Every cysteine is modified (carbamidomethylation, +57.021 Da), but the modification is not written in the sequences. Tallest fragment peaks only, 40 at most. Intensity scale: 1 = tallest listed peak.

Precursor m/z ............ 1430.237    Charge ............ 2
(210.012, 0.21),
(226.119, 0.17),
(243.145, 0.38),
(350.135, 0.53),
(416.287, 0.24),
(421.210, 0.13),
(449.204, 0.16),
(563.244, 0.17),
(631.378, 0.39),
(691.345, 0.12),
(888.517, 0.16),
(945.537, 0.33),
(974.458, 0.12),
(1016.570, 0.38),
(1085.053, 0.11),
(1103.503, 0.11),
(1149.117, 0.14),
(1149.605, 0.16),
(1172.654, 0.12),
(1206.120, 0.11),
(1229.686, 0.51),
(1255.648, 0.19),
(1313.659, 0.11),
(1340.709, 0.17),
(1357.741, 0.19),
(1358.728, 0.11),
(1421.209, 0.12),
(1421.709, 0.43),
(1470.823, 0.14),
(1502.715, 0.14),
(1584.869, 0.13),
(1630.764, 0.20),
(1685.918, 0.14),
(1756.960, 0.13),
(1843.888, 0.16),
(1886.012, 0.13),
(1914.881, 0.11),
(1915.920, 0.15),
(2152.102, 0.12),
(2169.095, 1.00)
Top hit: SFDVNKPGEEATNLQGGVAGGSISQGVLK (confidence 0.99)
Mods: none | Intensity explained: 88% | Bonds covered: 17 of 28 | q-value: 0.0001 | Species: Toxoplasma gondii
Labelled peaks:
* 243.15 = internal-NK
* 350.14 = b_3
* 416.29 = y_4
* 421.21 = a_4
* 449.20 = b_4
* 563.24 = b_5
* 631.38 = y_6
* 691.35 = b_6
* 888.52 = y_9
* 945.54 = y_10
* 974.46 = b_9
* 1016.57 = y_11
* 1085.05 = y_23++
* 1103.50 = b_10
* 1149.12 = y_24++
* 1172.65 = y_13
* 1206.12 = y_25++
* 1229.69 = y_14
* 1255.65 = y_26++
* 1340.71 = y_15-NH3
* 1357.74 = y_15
* 1421.21 = precursor-H2O++
* 1421.71 = precursor-NH3++
* 1470.82 = y_16
* 1502.72 = b_14
* 1584.87 = y_17
* 1630.76 = b_15
* 1685.92 = y_18
* 1756.96 = y_19
* 1843.89 = b_18
* 1886.01 = y_20
* 2152.10 = y_23-NH3
* 2169.10 = y_23

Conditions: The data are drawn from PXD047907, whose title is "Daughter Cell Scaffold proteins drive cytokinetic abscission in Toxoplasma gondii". The analysed material came from Toxoplasma gondii GT1. The sample: material: tachyzoites. Peptides were produced with trypsin as the protease. The mass spectrometer used for acquisition was Q Exactive.